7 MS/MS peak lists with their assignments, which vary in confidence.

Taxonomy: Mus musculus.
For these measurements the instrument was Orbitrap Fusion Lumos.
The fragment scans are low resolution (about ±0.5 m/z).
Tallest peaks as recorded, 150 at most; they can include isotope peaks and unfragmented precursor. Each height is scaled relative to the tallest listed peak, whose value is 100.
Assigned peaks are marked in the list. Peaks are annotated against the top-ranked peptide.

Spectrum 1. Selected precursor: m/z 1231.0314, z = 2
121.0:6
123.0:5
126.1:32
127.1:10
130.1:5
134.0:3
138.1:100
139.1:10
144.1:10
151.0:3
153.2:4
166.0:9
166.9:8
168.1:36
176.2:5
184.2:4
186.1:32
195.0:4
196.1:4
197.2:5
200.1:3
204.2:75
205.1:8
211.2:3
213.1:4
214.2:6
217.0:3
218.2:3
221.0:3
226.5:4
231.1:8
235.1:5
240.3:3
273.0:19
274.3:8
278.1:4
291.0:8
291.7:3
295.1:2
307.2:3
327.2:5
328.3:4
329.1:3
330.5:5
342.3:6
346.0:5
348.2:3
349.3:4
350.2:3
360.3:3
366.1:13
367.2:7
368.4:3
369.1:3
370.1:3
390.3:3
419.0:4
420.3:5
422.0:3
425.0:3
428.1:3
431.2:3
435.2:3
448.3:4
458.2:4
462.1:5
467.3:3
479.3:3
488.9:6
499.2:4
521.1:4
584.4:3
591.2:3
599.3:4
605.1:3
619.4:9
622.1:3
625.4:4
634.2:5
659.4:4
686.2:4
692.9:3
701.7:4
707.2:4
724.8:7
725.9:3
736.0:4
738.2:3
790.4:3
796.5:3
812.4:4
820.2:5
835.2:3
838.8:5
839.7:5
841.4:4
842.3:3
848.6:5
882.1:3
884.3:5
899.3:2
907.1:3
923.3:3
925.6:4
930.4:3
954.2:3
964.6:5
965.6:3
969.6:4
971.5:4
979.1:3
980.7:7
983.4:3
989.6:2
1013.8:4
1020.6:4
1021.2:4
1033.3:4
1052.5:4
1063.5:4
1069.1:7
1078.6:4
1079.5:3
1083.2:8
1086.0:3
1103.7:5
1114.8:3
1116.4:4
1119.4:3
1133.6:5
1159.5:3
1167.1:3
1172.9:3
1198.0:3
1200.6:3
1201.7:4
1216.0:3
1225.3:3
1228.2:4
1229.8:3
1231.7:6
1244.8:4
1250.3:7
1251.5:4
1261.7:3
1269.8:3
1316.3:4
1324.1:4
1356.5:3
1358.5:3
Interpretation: none found

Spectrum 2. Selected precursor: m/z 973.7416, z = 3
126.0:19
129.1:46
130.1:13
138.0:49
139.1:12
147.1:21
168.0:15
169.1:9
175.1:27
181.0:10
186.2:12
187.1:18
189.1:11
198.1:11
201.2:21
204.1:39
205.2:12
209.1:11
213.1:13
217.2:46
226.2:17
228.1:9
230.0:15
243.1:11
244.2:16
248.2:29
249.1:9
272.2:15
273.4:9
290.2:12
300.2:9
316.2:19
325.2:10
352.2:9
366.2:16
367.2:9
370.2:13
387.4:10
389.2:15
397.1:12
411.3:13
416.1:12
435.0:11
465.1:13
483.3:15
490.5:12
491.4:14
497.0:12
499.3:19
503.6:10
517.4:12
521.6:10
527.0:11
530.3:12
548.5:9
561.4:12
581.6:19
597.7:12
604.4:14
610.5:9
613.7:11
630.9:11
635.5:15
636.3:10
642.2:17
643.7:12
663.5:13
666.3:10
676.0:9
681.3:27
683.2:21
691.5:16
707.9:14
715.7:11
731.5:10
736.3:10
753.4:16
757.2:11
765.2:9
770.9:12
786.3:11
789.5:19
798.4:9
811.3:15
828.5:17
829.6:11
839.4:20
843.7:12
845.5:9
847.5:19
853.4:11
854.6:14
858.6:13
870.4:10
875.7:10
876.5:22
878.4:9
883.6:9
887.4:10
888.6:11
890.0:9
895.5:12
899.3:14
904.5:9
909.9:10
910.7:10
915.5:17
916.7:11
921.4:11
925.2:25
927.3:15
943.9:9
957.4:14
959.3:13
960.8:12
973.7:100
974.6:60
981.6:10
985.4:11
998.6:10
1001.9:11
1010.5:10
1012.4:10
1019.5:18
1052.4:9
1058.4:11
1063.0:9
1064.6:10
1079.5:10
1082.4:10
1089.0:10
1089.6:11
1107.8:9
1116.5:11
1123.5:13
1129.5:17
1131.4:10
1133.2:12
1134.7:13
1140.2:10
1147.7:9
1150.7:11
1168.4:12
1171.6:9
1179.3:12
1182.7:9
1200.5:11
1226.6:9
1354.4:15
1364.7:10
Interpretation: unassigned

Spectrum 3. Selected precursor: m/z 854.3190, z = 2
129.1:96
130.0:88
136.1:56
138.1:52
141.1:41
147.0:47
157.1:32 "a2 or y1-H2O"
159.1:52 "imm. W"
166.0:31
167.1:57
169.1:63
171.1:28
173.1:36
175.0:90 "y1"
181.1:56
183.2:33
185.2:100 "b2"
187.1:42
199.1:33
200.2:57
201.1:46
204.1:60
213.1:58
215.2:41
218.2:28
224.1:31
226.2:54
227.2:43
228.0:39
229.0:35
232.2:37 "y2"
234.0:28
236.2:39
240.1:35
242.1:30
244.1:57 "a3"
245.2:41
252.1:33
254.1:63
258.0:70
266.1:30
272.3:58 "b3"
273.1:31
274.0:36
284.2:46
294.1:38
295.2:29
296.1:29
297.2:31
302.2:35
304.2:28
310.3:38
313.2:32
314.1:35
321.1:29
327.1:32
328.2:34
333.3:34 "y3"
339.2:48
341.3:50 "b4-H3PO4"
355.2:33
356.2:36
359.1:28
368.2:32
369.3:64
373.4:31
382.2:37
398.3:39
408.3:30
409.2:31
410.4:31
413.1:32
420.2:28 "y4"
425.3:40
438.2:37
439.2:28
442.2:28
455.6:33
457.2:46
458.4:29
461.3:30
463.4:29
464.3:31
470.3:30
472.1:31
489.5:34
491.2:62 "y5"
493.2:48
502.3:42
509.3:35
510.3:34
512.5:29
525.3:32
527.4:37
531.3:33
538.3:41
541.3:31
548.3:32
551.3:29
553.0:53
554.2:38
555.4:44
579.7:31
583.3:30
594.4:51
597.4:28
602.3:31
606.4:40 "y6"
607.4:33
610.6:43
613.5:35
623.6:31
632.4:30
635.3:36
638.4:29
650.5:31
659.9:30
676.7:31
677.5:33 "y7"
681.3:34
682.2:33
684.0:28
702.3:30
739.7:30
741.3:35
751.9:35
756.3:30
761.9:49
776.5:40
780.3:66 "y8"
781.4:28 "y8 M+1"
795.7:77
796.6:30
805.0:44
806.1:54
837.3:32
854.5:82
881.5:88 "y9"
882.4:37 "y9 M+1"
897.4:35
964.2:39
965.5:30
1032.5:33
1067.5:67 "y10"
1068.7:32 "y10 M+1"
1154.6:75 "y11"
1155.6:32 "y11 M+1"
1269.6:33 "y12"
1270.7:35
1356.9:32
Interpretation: SPSS(ph)DSWTCADASTGR (tentative); else SPS(ph)SDSWTCADASTGR (doubtful); else S(ph)PSSDSWTCADASTGR (doubtful)
The peaks do not settle the modification site.
Protein: ADP-ribosylation factor GTPase-activating protein 1 (Arfgap1, Q9EPJ9) | Protein's organism: Mus musculus

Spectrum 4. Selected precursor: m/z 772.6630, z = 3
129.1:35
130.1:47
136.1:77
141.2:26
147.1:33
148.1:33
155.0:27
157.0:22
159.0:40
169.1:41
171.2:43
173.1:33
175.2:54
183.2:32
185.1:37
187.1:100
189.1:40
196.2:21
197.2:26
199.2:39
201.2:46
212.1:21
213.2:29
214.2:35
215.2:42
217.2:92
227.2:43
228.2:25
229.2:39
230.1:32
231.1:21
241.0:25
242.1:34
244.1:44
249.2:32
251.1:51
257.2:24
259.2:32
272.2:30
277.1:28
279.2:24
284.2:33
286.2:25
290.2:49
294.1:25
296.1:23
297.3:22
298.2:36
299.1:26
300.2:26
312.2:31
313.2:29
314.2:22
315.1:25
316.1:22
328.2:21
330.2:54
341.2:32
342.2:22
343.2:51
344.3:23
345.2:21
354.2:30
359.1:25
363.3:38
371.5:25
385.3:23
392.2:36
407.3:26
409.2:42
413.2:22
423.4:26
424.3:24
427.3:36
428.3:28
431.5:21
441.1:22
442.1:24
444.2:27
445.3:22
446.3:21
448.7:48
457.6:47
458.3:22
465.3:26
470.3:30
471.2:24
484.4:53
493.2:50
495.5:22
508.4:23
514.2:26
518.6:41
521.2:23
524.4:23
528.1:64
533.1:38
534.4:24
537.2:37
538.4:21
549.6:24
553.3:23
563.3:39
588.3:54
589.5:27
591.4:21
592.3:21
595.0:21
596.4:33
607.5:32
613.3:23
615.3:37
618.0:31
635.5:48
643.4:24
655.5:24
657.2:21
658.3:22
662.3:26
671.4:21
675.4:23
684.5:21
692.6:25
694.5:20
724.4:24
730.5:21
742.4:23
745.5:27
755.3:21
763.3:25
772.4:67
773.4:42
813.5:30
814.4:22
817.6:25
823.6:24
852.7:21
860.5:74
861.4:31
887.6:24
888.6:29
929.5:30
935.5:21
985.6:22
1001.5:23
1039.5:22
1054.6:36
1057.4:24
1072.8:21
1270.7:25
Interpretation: not identified

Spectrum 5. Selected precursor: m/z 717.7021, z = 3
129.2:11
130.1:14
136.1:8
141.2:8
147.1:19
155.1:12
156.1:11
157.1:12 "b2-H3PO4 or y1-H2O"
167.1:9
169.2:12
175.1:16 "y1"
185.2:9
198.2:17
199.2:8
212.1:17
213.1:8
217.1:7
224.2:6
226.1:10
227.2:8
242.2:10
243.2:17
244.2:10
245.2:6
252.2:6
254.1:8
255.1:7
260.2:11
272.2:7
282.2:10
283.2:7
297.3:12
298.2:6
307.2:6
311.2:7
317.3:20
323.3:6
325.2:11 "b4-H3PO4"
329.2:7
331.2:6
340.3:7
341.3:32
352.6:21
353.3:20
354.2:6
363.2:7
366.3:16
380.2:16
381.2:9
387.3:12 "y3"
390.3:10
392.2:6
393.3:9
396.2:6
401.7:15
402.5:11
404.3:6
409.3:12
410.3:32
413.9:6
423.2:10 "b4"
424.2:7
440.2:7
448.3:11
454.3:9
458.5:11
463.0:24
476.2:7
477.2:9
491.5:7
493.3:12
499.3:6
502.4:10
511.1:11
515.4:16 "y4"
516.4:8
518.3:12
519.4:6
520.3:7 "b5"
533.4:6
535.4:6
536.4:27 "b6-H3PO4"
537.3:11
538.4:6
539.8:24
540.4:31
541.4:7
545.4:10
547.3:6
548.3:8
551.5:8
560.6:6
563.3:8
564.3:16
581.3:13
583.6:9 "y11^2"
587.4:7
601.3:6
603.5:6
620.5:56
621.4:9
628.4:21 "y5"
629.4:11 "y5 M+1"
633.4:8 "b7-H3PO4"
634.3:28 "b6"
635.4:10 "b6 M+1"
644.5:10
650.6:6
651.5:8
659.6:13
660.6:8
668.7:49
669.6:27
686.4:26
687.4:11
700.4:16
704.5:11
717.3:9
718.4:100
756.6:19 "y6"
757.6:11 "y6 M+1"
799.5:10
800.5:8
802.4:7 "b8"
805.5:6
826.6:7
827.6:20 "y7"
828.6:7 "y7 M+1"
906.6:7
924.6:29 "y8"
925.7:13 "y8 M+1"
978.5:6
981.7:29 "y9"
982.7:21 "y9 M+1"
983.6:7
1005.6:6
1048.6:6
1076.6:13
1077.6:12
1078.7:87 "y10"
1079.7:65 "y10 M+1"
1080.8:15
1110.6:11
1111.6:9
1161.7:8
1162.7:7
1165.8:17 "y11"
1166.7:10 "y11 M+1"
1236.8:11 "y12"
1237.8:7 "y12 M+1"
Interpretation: SS(ph)PAPNPALASPGPAQLQLVR (fairly confident); else S(ph)SPAPNPALASPGPAQLQLVR (doubtful)
The peaks do not settle the modification site.
Elemental formula: C91H152N27O31P | Matched intensity: 28% | Protein: KN motif and ankyrin repeat domain-containing protein 3 (Kank3, Q9Z1P7) | Protein's organism: Mus musculus

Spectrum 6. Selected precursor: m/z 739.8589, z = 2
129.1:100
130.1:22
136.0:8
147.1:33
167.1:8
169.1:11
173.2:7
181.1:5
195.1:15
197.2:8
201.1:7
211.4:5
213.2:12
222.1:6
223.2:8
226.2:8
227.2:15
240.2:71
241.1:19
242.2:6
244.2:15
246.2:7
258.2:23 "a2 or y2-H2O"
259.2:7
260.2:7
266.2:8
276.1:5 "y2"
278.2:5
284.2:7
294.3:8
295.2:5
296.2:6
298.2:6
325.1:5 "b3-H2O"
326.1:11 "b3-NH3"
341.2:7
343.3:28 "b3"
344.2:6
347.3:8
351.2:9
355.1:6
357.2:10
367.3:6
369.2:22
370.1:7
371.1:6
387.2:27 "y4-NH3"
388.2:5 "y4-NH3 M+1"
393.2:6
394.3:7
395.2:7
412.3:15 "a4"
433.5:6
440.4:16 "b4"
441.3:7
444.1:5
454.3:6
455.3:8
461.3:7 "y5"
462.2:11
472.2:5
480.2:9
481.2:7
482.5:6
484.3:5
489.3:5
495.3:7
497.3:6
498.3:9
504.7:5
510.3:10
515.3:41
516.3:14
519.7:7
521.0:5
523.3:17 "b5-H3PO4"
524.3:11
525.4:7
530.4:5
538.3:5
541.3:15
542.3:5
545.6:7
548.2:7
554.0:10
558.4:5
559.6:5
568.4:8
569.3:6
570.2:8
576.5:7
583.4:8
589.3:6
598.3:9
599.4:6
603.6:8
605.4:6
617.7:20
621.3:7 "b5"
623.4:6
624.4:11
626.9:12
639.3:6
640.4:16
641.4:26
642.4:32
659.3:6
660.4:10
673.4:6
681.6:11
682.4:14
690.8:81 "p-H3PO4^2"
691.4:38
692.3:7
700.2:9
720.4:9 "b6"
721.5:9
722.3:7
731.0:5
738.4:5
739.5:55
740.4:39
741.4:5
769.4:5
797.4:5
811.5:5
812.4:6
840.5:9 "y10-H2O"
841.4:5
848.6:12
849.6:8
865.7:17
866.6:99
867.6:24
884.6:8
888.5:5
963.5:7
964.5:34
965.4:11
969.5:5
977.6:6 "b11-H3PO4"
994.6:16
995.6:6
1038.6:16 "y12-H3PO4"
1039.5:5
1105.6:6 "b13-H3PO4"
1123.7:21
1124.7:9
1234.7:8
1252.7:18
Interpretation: ERGPT(ph)VGAGLGAGTR (leaning); else ERGPTVGAGLGAGT(ph)R (doubtful)
The peaks do not settle the modification site.
Protein: Fat storage-inducing transmembrane protein 1 (Fitm1, Q91V79) | Protein's organism: Mus musculus

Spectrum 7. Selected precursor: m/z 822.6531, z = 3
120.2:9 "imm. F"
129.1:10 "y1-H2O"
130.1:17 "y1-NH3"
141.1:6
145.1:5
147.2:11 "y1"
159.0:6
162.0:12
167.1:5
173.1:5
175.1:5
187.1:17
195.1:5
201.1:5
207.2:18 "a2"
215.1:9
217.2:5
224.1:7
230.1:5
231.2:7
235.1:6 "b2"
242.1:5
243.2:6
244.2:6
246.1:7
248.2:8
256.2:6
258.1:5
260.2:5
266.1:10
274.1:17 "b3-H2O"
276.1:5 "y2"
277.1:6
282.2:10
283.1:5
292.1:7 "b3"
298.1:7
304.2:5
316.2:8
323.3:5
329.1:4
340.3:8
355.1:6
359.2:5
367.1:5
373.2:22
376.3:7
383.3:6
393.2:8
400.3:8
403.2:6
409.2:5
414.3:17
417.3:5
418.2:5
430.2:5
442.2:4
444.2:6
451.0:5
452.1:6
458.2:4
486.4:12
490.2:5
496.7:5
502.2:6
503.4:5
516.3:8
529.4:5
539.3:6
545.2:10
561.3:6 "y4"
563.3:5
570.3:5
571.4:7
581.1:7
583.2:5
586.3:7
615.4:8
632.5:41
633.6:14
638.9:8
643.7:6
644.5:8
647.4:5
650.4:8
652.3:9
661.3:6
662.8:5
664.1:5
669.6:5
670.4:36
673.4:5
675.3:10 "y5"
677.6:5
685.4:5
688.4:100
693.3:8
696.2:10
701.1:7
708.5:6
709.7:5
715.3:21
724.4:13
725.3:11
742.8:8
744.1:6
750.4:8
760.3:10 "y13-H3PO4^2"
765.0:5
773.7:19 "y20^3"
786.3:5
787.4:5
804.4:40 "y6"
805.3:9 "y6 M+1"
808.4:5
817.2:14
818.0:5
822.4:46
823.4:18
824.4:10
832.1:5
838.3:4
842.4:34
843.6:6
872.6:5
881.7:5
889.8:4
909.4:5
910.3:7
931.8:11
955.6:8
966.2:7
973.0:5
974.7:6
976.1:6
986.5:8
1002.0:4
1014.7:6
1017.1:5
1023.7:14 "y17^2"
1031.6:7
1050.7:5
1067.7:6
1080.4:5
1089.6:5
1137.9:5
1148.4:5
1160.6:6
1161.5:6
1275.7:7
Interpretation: FSGEEGEIEDDESGT(ph)ENREEK (tentative); else FSGEEGEIEDDES(ph)GTENREEK (tentative)
The peaks do not settle the modification site.
Protein: Thyroid hormone receptor-associated protein 3 (Thrap3, Q569Z6) | Protein's organism: Mus musculus